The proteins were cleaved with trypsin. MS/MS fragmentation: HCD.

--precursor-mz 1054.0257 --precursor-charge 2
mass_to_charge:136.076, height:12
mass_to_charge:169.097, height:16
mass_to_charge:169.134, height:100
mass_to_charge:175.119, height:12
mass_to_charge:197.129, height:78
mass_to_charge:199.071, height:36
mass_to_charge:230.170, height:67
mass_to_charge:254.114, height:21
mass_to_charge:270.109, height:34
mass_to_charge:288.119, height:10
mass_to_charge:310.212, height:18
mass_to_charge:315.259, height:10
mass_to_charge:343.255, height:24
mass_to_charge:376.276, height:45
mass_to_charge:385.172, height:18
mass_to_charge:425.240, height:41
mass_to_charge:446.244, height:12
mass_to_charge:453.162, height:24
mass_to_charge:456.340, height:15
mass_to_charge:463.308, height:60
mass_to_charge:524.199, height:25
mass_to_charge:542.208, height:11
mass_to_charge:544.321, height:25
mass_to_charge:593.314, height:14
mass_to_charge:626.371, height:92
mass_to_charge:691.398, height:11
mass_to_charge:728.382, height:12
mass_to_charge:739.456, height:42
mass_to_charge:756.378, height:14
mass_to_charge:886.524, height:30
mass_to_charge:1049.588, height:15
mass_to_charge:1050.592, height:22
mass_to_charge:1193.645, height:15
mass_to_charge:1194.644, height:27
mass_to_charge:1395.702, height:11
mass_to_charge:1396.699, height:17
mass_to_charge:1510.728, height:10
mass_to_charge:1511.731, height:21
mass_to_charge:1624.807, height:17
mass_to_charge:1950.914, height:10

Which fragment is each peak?
376.276 (y1) | 463.308 (y2) | 626.371 (y3) | 739.456 (y4) | 886.524 (y5) | 1049.588 (y6) | 1193.645 (y8) | 1395.702 (y10) | 1510.728 (y11) | 288.119 (b3) | 385.172 (b4) | 199.071 (b2-H2O) | 270.109 (b3-H2O) | 310.212 (internal PVL) | 425.240 (internal PVLD) | 136.076 (imm. Y) | 230.170 (intact tag) | 1396.699 (y10 13C)

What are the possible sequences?
DTAPVLDSDGSYFIYSK[+229.1629] - 99%